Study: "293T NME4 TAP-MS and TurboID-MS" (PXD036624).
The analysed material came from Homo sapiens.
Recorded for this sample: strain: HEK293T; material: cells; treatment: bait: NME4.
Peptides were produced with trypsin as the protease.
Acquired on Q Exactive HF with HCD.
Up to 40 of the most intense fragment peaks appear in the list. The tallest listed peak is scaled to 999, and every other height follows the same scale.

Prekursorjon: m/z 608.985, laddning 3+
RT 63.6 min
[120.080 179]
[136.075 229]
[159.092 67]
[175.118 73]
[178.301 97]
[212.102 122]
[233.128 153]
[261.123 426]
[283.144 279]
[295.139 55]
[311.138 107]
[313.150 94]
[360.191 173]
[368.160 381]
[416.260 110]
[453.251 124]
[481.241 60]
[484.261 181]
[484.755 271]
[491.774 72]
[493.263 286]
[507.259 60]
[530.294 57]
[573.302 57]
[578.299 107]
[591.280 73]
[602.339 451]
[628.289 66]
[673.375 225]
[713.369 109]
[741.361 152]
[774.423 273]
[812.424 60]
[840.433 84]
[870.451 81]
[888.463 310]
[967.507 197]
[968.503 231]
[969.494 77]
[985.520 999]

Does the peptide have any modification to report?
No modification to report.

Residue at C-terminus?
Arginine, i.e. R.

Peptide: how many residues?
Its length is 15 residues.

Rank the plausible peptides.
* FYGLPYVPNTAWQLR, 99%

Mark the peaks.
175.12,y1
416.26,y3
602.34,y4
673.38,y5
774.42,y6
888.46,y7
985.52,y8
493.26,y8²⁺
311.14,b2
368.16,b3
481.24,b4
578.30,b5
741.36,b6
840.43,b7
870.45,y7-H2O
967.51,y8-H2O
968.50,y8-NH3
484.26,y8-H2O²⁺
484.76,y8-NH3²⁺
283.14,a2
453.25,a4
212.10,internal PN
233.13,internal PY-CO
261.12,internal PY
295.14,internal PNT-H2O
313.15,internal PNT
360.19,internal PYV
120.08,immonium F
136.08,immonium Y
159.09,immonium W

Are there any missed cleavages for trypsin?
None.